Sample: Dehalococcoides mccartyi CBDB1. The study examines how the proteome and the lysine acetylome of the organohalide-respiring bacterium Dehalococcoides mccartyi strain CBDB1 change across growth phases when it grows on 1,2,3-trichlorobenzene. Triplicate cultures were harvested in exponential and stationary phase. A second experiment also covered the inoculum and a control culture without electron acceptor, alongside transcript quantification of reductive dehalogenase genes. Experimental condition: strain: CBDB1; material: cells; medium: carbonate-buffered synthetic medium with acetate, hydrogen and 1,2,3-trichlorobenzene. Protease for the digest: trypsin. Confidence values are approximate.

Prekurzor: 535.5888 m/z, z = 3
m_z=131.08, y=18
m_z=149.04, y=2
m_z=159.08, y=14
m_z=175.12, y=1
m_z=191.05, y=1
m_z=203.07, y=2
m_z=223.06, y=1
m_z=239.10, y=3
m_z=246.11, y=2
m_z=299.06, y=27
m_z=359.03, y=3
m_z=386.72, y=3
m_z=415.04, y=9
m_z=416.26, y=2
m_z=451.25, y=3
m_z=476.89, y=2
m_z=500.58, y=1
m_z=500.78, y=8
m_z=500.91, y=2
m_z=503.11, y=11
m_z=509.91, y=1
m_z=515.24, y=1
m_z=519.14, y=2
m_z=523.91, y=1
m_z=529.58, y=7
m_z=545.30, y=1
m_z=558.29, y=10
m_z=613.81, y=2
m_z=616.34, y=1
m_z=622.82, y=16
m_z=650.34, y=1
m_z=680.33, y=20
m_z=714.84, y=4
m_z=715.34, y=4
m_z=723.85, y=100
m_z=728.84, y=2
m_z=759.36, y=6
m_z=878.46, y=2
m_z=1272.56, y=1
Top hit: SASDEDVERAEVAAR
Probability correct: 99%
Mods: none
Elemental formula: C63H105N21O28
Mass error: +0.5 ppm
Matched intensity: 75%
Cleavages seen: 12 of 14
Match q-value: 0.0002
Source protein: Transcription termination/antitermination protein NusA (nusA, A0A916KMJ6)
Location: 340-354
Species: Dehalococcoides mccartyi
Labelled peaks:
  175.12 y1
  416.26 y4
  545.30 y5
  616.34 y6
  386.72 y7++
  451.25 y8++
  500.78 y9++
  558.29 y10++
  622.82 y11++
  680.33 y12++
  723.85 y13++
  759.36 y14++
  159.08 b2
  246.11 b3
  613.81 y11-H2O++
  714.84 y13-H2O++
  131.08 a2
  529.58 parent-H2O+++
  203.07 int SD
  715.34 y13-H2O++ isotope